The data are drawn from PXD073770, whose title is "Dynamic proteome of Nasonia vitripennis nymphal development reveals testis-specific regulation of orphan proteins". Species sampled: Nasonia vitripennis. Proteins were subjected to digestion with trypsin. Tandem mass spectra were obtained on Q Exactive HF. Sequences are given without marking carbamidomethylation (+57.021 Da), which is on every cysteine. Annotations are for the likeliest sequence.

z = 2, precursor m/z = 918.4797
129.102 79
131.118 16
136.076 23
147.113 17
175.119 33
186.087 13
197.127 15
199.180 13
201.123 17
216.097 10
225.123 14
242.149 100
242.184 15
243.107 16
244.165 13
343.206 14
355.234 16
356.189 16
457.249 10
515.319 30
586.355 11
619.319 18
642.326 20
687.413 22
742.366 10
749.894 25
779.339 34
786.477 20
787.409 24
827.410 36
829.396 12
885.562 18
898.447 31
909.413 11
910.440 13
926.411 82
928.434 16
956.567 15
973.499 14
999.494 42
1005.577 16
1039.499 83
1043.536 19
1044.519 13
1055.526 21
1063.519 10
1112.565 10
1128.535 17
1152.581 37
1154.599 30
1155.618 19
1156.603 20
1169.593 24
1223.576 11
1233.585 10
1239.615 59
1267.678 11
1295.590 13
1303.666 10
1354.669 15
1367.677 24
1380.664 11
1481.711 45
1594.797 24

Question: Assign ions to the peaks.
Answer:
- y1 +R, 175.119
- y5, 619.319
- y6 +C, 779.339
- y7 +F, 926.411
- y8 +I, 1039.499
- y9 +I, 1152.581
- y10 +S, 1239.615
- y11 +Q, 1367.677
- y12 +N, 1481.711
- y13 +I, 1594.797
- b2 +LQ, 242.149
- b3 +I, 355.234
- b2-NH3, 225.123

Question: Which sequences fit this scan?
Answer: LQINQSIIFCNTTQR
Probability correct: 0.99
Could also be: n/a

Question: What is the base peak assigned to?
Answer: Ion b2 is the peak at m/z 242.149: the first 2 residues (LQ), charge 1+.

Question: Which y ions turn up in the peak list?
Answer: y1, y5, y6, y7, y8, y9, y10, y11, y12 and y13.